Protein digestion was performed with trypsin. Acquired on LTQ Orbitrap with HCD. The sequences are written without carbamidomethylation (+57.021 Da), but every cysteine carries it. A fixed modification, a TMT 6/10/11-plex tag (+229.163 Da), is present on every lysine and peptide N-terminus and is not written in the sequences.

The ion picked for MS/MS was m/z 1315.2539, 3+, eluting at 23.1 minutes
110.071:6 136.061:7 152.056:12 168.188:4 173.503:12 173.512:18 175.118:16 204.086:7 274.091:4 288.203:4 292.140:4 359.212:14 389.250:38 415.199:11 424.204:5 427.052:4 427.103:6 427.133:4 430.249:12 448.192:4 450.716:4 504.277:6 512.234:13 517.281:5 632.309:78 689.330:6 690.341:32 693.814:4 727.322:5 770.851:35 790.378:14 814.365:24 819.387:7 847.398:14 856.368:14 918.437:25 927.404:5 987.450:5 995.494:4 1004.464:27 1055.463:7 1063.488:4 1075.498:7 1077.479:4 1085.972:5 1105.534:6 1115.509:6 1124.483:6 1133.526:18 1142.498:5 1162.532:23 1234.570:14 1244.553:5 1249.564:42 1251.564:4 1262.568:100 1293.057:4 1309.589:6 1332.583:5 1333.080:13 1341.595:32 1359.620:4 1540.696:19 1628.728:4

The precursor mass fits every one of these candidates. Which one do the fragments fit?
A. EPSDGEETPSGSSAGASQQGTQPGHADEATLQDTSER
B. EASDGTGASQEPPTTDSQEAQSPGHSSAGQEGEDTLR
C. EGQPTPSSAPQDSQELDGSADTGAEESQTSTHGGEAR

B; EASDGTGASQEPPTTDSQEAQSPGHSSAGQEGEDTLR. For the b and y ions, the match counts are 2 for A, 29 for B and 3 for C.

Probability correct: 0.99
Fragment matches:
175.118: y1 +R
288.203: y2 +L
389.250: y3 +T
504.277: y4 +D
690.341: y6 +GE
819.387: y7 +E
1004.464: y9 +GQ
1075.498: y10 +A
1162.532: y11 +S
1249.564: y12 +S
693.814: y13++ +H
1540.696: y15 +PG
770.851: y15++
814.365: y16++ +S
1085.972: y21++
1244.553: y24++ +TTD
1293.057: y25++ +P
1341.595: y26++ +P
359.212: b1 +E
430.249: b2 +A
517.281: b3 +S
632.309: b4 +D
689.330: b5 +G
790.378: b6 +T
847.398: b7 +G
918.437: b8 +A
1133.526: b10 +SQ
1262.568: b11 +E
1359.620: b12 +P
1332.583: y26-H2O++
1333.080: y26-NH3++
987.450: b9-H2O
1115.509: b10-H2O
1105.534: a10
1234.570: a11
1309.589: prec-NH3+++
292.140: int. PGH
512.234: int. PPTTD
110.071: imm H